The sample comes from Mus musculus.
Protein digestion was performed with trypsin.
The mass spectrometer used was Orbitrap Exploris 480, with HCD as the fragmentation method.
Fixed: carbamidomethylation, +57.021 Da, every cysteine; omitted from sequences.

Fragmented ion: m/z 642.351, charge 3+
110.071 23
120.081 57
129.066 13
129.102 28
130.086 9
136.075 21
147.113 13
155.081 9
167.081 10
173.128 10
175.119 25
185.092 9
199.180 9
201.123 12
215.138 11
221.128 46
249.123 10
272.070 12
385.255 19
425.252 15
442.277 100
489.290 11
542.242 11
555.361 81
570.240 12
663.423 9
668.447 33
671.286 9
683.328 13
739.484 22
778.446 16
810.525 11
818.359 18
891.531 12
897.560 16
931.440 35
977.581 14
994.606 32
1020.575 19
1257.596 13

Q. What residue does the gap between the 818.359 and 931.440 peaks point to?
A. A difference of 113.081 is observed; it matches leucine or isoleucine (L/I), residue mass 113.084.

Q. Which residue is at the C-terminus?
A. Arginine, symbol R.

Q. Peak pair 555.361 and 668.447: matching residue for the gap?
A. With a residue mass of 113.084, leucine or isoleucine (L/I) matches the gap of 113.086.

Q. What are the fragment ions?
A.
  175.119 y1
  385.255 y3
  442.277 y4
  555.361 y5
  668.447 y6
  739.484 y7
  810.525 y8
  897.560 y9
  994.606 y10
  249.123 b2
  671.286 b6
  818.359 b7
  931.440 b8
  1257.596 b12
  425.252 y4-NH3
  977.581 y10-NH3
  489.290 y10-NH3^2
  221.128 a2
  155.081 int GP
  167.081 int PS-H2O
  185.092 int PS
  110.071 imm(H)
  120.081 imm(F)

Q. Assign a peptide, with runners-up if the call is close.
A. TFGNNHFLPSAALIGPLR - 0.99

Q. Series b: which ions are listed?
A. b2, b6, b7, b8 and b12.

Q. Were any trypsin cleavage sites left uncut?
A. Zero.

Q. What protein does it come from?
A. UDP-glucuronosyltransferase (Ugt1a6a, Q6NSR5), residues 93 to 110.